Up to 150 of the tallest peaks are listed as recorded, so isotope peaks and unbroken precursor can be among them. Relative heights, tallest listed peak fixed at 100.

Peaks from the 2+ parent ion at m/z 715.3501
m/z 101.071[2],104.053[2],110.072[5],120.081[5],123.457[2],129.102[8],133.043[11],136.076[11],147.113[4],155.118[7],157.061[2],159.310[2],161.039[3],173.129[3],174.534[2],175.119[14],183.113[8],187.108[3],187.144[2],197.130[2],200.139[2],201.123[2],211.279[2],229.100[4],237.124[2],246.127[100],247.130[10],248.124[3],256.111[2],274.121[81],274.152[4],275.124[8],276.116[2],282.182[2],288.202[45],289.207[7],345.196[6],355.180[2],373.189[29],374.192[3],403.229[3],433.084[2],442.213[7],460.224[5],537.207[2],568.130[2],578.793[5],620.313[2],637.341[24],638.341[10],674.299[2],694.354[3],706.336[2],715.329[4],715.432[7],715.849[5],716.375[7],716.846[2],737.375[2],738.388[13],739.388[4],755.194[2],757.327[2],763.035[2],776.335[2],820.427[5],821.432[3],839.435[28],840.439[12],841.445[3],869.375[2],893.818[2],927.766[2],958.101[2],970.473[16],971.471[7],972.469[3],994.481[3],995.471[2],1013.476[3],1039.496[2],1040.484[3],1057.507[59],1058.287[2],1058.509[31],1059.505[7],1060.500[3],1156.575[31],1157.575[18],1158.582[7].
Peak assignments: y_1 = 175.12; y_2 = 288.20; y_3 = 403.23; y_5 = 637.34; y_6 = 738.39; y_7 = 839.44; y_8 = 970.47; y_9 = 1057.51; y_10 = 1156.58; y_10++ = 578.79; b_2 = 274.12; b_3 = 373.19; b_4 = 460.22; y_5-NH3 = 620.31; y_9-H2O = 1039.50; y_9-NH3 = 1040.48; b_2-H2O = 256.11; b_3-H2O = 355.18; b_4-H2O = 442.21; b_6-H2O = 674.30; a_1 = 133.04; a_2 = 246.13; a_3 = 345.20; prec-H2O++ = 706.34; VS internal = 187.11; M immonium = 104.05; H immonium = 110.07; a_2 13C = 247.13; b_2 13C = 275.12; y_2 13C = 289.21; b_3 13C = 374.19; y_5 13C = 638.34; y_6 13C = 739.39; y_7 13C = 840.44; y_7 13C2 = 841.45; y_8 13C = 971.47; y_8 13C2 = 972.47; y_9 13C = 1058.51; y_9 13C2 = 1059.51; y_9 13C3 = 1060.50; y_10 13C = 1157.58; y_10 13C2 = 1158.58
Ranking:
1. C(+57.02)LVSMTTPHDIR - 0.99
Modified residues: carbamidomethylation on C1; Theoretical neutral mass: 1428.6854 Da; Backbone bonds with an ion: 9 of 11; Protein's organism: Homo sapiens; Observed mass: 1428.686 Da; Order not fixed by the main ion series: C1-L2, P8-H9

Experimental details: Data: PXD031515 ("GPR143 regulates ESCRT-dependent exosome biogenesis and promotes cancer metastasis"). Material from Homo sapiens was analysed. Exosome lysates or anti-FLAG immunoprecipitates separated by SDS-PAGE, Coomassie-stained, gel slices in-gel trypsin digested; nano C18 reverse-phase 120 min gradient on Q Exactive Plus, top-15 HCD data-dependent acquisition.